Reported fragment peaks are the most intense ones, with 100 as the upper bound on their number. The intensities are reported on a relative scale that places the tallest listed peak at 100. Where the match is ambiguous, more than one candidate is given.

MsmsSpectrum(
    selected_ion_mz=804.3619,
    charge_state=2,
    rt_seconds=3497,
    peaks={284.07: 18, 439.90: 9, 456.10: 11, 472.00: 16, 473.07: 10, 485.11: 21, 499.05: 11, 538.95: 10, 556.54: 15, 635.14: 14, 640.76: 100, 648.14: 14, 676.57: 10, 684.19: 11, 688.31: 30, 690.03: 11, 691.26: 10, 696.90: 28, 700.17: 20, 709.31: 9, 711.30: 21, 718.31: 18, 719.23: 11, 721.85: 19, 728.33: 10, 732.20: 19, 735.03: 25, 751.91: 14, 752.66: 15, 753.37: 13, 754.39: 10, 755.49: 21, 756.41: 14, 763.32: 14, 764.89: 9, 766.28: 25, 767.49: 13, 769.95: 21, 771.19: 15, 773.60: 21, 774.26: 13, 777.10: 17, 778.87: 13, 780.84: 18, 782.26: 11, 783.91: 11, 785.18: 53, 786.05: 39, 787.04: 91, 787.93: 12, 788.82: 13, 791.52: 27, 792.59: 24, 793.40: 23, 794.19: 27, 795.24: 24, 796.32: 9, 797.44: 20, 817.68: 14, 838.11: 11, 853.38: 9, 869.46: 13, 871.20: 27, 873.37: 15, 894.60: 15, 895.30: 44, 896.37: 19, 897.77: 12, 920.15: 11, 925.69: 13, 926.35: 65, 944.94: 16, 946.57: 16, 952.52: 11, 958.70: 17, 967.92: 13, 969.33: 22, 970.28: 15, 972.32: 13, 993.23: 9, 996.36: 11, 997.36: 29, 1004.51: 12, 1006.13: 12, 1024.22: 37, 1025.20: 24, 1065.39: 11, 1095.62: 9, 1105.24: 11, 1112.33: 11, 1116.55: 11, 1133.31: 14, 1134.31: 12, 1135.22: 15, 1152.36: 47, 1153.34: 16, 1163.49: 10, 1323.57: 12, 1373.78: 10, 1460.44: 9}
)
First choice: VDQLQEGCSYYFR 0.99
Modifications: none | Calculated monoisotopic mass: 1606.7086 Da | Precursor error: +0.4 ppm | Matched intensity: 16% | Backbone bonds with an ion: 7 of 12 | Neutral mass: 1606.709 Da | Stretches of unproven order: V1-L4, Y11-R13
Peak identities:
y9 1152.36
y7 895.30
y8 1024.22
y5 735.03
y8+i 1025.20
y3 485.11
y7+i 896.37
y9+i 1153.34
b8 873.37
y4 648.14
y6 838.11
b4 456.10
b10-H2O 1105.24

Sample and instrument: Proteolytic enzyme: trypsin. Frag. method: CID. Fragments were measured at unit resolution, so match them within 0.5 m/z.